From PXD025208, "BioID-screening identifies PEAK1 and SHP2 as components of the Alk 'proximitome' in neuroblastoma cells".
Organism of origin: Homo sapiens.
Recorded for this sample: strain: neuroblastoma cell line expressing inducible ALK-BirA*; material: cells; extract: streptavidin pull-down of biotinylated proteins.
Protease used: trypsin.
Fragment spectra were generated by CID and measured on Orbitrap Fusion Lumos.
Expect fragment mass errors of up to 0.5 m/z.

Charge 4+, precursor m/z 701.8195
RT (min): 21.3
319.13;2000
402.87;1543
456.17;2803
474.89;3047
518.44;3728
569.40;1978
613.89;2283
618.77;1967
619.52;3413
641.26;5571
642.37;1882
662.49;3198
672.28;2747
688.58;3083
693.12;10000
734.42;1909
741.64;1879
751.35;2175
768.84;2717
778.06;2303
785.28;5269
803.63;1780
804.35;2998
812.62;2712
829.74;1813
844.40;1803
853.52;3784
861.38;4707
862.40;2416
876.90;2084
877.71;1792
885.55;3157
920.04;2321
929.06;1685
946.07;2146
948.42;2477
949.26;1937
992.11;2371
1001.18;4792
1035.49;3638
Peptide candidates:
- (+304.21)-SGQSSYGQHSSGSSQSSGYGQHGSR (confidence 99%)
Mods: a TMTpro tag on the N-terminus | Calculated monoisotopic mass: 2803.2467 Da | Backbone bonds with an ion: 13 of 24 | Taxon: Homo sapiens | Precursor neutral mass: 2803.249 Da | Residues the ladder does not order: S1-S5, G7-Q8, S11-S13, S14-Q15, G20-Q21, G23-R25
Peak identities:
- 641.26: y6
- 785.28: y16^2
- 1001.18: b18^2
- 861.38: y8
- 853.52: y17^2
- 518.44: y10^2
- 1035.49: y10
- 662.49: b10^2
- 885.55: b15^2
- 474.89: y9^2
- 804.35: y7
- 456.17: y4
- 768.84: b13-H2O^2
- 948.42: y9
- 862.40: y8 M+1
- 992.11: b18-H2O^2
- 920.04: b16-H2O^2
- 778.06: b13^2
- 751.35: b5
- 946.07: y19^2
- 319.13: y3
- 569.40: y17^3
- 618.77: b9^2
- 734.42: b12^2 or b5-NH3
- 642.37: y6 M+1
- 741.64: y15^2
- 844.40: y17-H2O^2 or y8-NH3
- 929.06: b16^2
- 402.87: y7^2